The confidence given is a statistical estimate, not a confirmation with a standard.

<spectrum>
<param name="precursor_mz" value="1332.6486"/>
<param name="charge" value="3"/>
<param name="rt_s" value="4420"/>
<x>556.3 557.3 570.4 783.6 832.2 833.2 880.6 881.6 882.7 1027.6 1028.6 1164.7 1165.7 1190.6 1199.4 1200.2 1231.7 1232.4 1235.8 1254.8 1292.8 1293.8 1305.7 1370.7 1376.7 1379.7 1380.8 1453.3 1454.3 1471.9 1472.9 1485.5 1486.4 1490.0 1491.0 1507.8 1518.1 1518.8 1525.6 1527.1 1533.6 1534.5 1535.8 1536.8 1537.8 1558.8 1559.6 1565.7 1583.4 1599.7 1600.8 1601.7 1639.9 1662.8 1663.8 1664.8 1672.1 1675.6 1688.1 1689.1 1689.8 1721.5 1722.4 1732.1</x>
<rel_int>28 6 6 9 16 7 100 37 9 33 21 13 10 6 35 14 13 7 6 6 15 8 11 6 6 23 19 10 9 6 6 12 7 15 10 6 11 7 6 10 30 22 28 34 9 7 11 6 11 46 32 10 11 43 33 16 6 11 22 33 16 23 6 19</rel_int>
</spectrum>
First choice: [+42.0106]-M[+15.9949]DETSPLVSPERAQPPEYTFPSVSGAHFPQVPGGAVR
Reliability: very likely
PTMs: acetylation on the N-terminus and oxidation on M1
Elemental formula: C177H267N47O57S
Calculated monoisotopic mass: 3994.9160 Da
Intensity explained: 58%
Bond coverage: 14 of 36
Measured neutral mass: 3994.924 Da
Marked peaks:
y6: 556.3
y9: 880.6
y10: 1027.6
y11: 1164.7
y12: 1235.8
y13: 1292.8
y14: 1379.7
y16: 1565.7
y16^2+: 783.6
y17: 1662.8
y23^2+: 1199.4
y26^2+: 1376.7
y28^2+: 1490.0
y29^2+: 1533.6
y32^2+: 1688.1
b14: 1599.7
b27^2+: 1485.5
b28^2+: 1558.8
y6 iso1: 557.3
y9 iso1: 881.6
y10 iso1: 1028.6
y11 iso1: 1165.7
y13 iso1: 1293.8
y14 iso1: 1380.8
b14 iso1: 1600.8
y17 iso1: 1663.8

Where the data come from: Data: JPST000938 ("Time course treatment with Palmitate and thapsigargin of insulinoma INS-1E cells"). The biological source of the sample is Rattus rattus. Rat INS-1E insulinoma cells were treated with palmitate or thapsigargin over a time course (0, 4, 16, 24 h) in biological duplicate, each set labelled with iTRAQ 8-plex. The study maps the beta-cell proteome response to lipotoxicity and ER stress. Conditions of this sample: material: INS-1E insulinoma cells; strain: INS-1E. Proteolytic enzyme: trypsin. Instrument: LTQ Orbitrap Velos; fragmentation: CID. Fragment masses are of low resolution, good to about 0.5 m/z.